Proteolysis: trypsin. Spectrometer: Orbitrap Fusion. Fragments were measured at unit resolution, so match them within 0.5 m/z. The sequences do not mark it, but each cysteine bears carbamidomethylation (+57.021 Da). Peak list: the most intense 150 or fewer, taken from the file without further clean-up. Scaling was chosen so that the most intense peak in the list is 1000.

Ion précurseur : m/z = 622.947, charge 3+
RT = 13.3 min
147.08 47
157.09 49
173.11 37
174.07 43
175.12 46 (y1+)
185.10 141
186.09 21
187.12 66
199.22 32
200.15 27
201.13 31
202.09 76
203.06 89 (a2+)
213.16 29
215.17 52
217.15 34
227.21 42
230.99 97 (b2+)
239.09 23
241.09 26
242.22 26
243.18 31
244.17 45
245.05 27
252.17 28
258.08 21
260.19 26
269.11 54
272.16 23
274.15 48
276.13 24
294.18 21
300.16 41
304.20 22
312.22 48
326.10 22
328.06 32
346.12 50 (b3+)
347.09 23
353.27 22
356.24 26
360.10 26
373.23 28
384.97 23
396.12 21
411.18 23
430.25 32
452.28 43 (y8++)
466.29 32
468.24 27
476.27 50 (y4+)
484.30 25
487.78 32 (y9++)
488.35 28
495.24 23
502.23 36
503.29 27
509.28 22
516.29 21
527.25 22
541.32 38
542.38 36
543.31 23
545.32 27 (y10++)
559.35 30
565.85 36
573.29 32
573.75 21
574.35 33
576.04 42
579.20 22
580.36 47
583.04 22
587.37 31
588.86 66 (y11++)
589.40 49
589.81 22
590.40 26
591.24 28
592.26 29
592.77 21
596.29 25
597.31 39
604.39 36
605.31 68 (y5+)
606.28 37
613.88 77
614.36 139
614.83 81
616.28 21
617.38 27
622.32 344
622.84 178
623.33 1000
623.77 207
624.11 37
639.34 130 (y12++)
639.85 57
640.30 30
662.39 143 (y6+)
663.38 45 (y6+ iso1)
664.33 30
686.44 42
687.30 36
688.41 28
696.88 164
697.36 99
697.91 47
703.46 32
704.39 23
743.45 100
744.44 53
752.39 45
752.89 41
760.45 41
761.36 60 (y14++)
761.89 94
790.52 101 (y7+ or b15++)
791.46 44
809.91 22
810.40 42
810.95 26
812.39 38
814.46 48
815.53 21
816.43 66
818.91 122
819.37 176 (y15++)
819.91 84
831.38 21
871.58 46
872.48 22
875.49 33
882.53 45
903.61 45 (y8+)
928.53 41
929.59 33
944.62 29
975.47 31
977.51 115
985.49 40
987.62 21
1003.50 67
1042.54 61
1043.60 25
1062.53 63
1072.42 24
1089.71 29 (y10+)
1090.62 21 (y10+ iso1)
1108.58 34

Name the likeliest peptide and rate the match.
DDDEDTSDALKGESTIR
Probability correct: 0.99

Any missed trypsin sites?
n = 1; after K11.

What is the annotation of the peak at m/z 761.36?
Ion y14++ is the peak at m/z 761.36: the last 14 residues (EDTSDALKGESTIR), charge 2+.

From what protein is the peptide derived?
Threonine--tRNA ligase (thrS, A9A2B1), residues 141 to 157.

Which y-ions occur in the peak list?
y1, y4, y5, y6, y8, y9, y10, y11, y12, y14 and y15.